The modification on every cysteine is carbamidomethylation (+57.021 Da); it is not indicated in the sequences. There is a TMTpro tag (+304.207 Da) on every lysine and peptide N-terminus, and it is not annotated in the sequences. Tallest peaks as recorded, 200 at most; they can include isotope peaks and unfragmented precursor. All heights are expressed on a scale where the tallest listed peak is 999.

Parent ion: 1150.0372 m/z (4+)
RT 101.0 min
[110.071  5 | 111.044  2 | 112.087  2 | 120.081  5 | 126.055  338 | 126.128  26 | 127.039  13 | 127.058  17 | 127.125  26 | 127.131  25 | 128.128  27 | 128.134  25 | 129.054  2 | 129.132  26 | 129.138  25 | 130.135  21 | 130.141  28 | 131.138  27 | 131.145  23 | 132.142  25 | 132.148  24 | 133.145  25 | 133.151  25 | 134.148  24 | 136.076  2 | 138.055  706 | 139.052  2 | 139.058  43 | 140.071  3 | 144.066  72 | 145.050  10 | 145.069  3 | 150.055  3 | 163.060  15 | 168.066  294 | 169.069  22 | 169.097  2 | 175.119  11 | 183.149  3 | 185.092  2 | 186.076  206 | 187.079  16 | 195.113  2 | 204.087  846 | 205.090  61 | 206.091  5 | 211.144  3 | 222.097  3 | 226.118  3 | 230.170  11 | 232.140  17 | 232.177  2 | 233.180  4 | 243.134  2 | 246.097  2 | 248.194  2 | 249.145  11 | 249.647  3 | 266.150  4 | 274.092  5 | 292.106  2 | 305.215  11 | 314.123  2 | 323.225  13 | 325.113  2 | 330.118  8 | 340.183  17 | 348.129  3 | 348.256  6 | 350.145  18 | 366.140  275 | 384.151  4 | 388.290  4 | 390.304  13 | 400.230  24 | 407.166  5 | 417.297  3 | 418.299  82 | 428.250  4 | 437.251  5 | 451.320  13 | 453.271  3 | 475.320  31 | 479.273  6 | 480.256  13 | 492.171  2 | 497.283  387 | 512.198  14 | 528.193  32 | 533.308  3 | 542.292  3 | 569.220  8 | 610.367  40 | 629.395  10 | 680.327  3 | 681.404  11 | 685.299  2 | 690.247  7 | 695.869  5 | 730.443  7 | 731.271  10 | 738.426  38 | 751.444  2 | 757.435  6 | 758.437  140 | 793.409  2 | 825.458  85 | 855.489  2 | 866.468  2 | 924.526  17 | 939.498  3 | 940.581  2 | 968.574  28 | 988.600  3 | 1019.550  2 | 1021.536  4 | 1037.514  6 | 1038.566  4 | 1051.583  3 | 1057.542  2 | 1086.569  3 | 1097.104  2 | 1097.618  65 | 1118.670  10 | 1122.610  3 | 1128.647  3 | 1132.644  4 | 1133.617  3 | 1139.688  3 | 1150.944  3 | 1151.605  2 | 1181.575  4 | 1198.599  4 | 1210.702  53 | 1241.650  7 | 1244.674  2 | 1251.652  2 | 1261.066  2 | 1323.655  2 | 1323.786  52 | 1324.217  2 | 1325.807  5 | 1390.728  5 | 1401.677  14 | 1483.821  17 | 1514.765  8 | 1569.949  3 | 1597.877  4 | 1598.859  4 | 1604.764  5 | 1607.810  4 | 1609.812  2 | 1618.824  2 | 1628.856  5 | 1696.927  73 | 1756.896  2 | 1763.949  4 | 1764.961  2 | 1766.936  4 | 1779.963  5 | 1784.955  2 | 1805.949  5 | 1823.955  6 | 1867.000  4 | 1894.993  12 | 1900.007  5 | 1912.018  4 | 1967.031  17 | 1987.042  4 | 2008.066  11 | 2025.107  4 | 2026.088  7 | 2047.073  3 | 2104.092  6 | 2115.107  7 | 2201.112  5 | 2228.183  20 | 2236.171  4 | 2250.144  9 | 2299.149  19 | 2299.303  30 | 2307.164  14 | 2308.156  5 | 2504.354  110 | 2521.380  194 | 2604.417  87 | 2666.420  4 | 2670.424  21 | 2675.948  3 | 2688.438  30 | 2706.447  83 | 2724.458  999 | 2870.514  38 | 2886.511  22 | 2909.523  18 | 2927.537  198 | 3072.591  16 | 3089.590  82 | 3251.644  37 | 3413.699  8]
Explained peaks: y1+ = 175.119; y2+ = 232.140; y4+ = 400.230; y5+ = 497.283; y5++ = 249.145; y6+ = 610.367; y7+ = 681.404; y8+ = 738.426; y9+ = 825.458; y10+ = 924.526; b1+ = 418.299; b2+ = 475.320; b4+ = 629.395; b5+ = 758.437; b7+ = 968.574; b8+ = 1097.618; b9+ = 1210.702; b10+ = 1323.786; b11+ = 1483.821; b13+ = 1696.927; y5-NH3+ = 480.256; b16-NH3+ = 1894.993; b17-NH3+ = 2008.066; a1+ = 390.304; a5+ = 730.443; a7+ = 940.581; HexNAc fragment = 138.055; HexNAc fragment = 144.066; HexNAc-2H2O = 168.066; HexNAc-H2O = 186.076; HexNAc = 204.087; HexHexNAc = 366.140; Hex2HexNAc = 528.193; Y0+ = 2521.380; Y1+ = 2724.458; Y2+ = 2927.537; Y3+ = 3089.590; Y4+ = 3251.644; internal PA = 169.097; internal PL-CO = 183.149; internal PP = 195.113; internal PL = 211.144; internal PAG = 226.118; internal LE = 243.134; internal PPA = 266.150; internal PLEL = 453.271; imm R-NH3 = 112.087; cleaved tag = 305.215; reporter = 126.128; reporter = 127.125; reporter = 127.131; reporter = 128.128; reporter = 128.134; reporter = 129.132; reporter = 129.138; reporter = 130.135; reporter = 130.141; reporter = 131.138; reporter = 131.145; reporter = 132.142; reporter = 132.148; reporter = 133.145; reporter = 133.151; reporter = 134.148; HexNAc fragment isotope = 139.058; HexNAc fragment isotope = 145.069; HexNAc-2H2O isotope = 169.069; HexNAc-H2O isotope = 187.079; HexNAc isotope = 205.090; HexNAc 2nd isotope = 206.091; y5++ isotope = 249.647
Matches: {"IGPGEPLELLCNVSGALPPAGR with an N-glycan of about 2076 Da, composition not settled": "fairly confident"}
Neutral mass: 4596.120 Da

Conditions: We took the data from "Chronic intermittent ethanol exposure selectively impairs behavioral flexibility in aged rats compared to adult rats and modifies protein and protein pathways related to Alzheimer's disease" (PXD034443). The biological source of the sample is Rattus norvegicus. Sample conditions: material: hippocampus; time: young adult (8 weeks old at start); tmt mix: ethanol gavage and water gavage rats; fraction: 7. The digestion used trypsin. Analysis was carried out on Q Exactive HF.